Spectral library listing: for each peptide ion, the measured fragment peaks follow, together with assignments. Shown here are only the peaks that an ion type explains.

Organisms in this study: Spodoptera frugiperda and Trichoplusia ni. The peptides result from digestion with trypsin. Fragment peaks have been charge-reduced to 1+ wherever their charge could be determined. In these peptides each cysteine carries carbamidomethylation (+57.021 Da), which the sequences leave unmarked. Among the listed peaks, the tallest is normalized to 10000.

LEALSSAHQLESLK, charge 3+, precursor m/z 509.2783
110.072|3648 "immonium H"
129.102|3925 "y1-H2O"
130.086|2917 "y1-NH3"
147.113|4548 "y1"
157.134|4522 "AL-CO internal"
173.092|924 "EA-CO internal"
173.129|1971 "LS-CO internal"
183.077|612 "EA-H2O internal"
183.113|2141 "LS-H2O internal"
185.129|2244 "AL internal"
201.087|1550 "EA internal"
201.123|2426 "LS internal"
215.139|10000 "a2"
243.134|5264 "b2"
260.197|1051 "y2"
266.125|664 "HQ internal"
296.160|716 "b3-H2O"
314.170|1496 "b3"
347.229|1715 "y3"
589.361|1279 "y5"
606.833|909 "y11++"
700.390|760 "y6-NH3"
717.415|1722 "y6"
854.474|4363 "y7"
925.510|1840 "y8"
937.473|576 "b9"
1012.543|2343 "y9"
1082.555|512 "y10-NH3"
1099.575|6290 "y10"
1283.696|1296 "y12"
1394.725|603 "y13-H2O"
Est. probability: 99%

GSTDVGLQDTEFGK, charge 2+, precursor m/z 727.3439
117.066|1010 "a2"
120.081|2228 "immonium F"
129.102|5122 "y1-H2O"
130.086|1851 "y1-NH3"
145.061|2698 "b2"
147.113|3574 "y1"
171.113|1009 "GL internal"
187.108|1618 "y2-NH3"
199.071|1843 "TD-H2O internal"
204.134|3847 "y2"
215.102|966 "DV internal"
217.082|3150 "TD internal"
228.098|3241 "b3-H2O"
244.093|1606 "QD internal"
343.124|3327 "b4-H2O"
351.203|5341 "y3"
361.135|3680 "b4"
414.198|1186 "GLQD internal"
442.198|982 "b5-H2O"
480.248|1367 "y4"
581.294|2762 "y5"
696.320|3079 "y6"
807.357|3802 "y7-NH3"
824.379|2518 "y7"
937.464|1633 "y8"
994.482|10000 "y9"
1093.557|1666 "y10"
Est. probability: 99%

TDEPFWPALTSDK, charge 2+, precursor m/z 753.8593
120.081|2395 "immonium F"
129.102|1425 "y1-H2O"
130.087|1032 "y1-NH3"
147.113|1310 "y1"
159.092|2900 "immonium W"
169.098|766 "PA internal"
189.087|2039 "a2"
197.129|330 "LT-H2O internal"
199.072|394 "b2-H2O"
209.091|410 "EP-H2O internal"
215.139|546 "LT internal"
217.082|5264 "b2"
217.134|3416 "PF-CO internal"
227.103|876 "EP internal"
245.077|978 "DE internal"
245.129|3457 "PF internal"
262.137|740 "y2"
282.181|859 "PAL internal"
306.160|396 "FW-CO internal"
328.114|452 "b3-H2O"
334.154|493 "FW internal"
346.124|875 "b3"
349.172|953 "y3"
383.230|527 "PALT internal"
431.208|1376 "PFW internal"
450.220|2069 "y4"
563.307|1162 "y5"
585.288|964 "PALTSD internal"
634.342|734 "y6"
713.387|827 "y7-H2O"
731.394|10000 "y7"
917.473|3218 "y8"
1064.544|957 "y9"
1161.595|1798 "y10"
Est. probability: 99%

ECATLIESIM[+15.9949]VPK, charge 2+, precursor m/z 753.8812
129.102|4860 "y1-H2O"
130.086|1876 "y1-NH3"
147.113|3629 "y1"
226.155|1720 "y2-H2O"
244.165|10000 "y2"
272.070|7511 "b2-H2O"
290.080|4561 "b2"
343.107|3866 "b3-H2O"
343.234|1672 "y3"
348.157|2225 "SIM[+15.9949] internal"
444.154|5852 "b4-H2O"
477.200|1738 "ESIM[+15.9949] internal"
490.270|2223 "y4"
690.385|2477 "y6"
819.426|4792 "y7"
868.519|2716 "y8-CH4SO"
932.514|4030 "y8"
1153.675|1576 "y11-CH4SO"
Est. probability: 99%